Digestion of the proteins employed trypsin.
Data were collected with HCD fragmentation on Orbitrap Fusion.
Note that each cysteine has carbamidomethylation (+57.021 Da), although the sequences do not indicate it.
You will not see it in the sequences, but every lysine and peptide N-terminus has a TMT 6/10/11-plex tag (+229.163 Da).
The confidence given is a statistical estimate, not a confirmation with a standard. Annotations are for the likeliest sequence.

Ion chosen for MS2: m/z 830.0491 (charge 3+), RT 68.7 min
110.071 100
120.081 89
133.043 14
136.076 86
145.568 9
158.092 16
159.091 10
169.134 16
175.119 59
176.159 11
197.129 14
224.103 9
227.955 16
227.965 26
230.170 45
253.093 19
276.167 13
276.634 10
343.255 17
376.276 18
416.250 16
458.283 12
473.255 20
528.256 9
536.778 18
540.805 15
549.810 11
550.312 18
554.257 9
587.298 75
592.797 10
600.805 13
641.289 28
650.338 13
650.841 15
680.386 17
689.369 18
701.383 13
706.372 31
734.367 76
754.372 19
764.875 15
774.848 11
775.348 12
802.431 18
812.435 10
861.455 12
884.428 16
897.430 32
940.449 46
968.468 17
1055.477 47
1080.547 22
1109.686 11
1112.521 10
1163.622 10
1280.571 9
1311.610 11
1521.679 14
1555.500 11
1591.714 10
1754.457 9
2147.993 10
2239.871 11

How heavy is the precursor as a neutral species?
Subtract 1.00728 from the m/z and multiply the result by 3: 2487.125 Da.

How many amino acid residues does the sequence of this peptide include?
Residue count: 19.

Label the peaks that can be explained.
175.119 → y1 +R
554.257 → y4 +SYE
641.289 → y5 +S
754.372 → y6 +L
940.449 → y7 +W
1055.477 → y8 +D
1591.714 → y14
473.255 → b2 +EN
587.298 → b3 +N
734.367 → b4 +F
897.430 → b5 +Y
968.468 → b6 +A
1112.521 → b8 +SG
774.848 → b12 2+
158.092 → y1-NH3
706.372 → a4
253.093 → int. HD
110.071 → Imm-H
120.081 → Imm-F
136.076 → Imm-Y
159.091 → Imm-W
230.170 → tag ion
775.348 → b12 2+ isotope

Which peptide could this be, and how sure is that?
ENNFYASGPSHDWLSSYER (confidence 99%)

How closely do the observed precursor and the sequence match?
Computed m/z 830.0504, giving -1.6 ppm error.

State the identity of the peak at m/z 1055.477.
m/z 1055.477 corresponds to y8, i.e. the last 8 residues (DWLSSYER), charge 1+.

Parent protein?
Protein phosphatase Slingshot (ssh, Q6NN85), residues 269 to 287.